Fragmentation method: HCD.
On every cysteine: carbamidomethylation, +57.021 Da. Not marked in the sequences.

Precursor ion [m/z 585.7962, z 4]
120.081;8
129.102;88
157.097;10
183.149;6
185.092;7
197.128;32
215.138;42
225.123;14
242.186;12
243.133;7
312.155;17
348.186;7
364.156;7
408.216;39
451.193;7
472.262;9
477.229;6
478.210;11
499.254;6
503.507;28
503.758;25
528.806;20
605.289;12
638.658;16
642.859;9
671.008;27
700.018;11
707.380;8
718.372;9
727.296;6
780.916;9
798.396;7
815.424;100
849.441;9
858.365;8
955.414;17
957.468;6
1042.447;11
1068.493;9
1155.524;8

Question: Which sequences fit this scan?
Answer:
  ELSPSEHFELDLKPLQENSK | very high

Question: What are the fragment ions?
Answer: imm(F) at 120.08; y1-H2O at 129.10; internal-SP-CO at 157.10; internal-SP at 185.09; a2 at 215.14; b2-H2O at 225.12; internal-LK at 242.19; b2 at 243.13; b3-H2O at 312.16; y3 at 348.19; y7++ at 408.22; internal-PSEH at 451.19; y8++ at 472.26; y4 at 477.23; y17++++ at 503.51; y17++++ isotope at 503.76; y9++ at 528.81; y5 at 605.29; y16+++ at 638.66; y11++ at 642.86; y17+++ at 671.01; y18+++ at 700.02; y12++ at 707.38; y6 at 718.37; y13++ at 780.92; y7-NH3 at 798.40; y7 at 815.42; y14++ at 849.44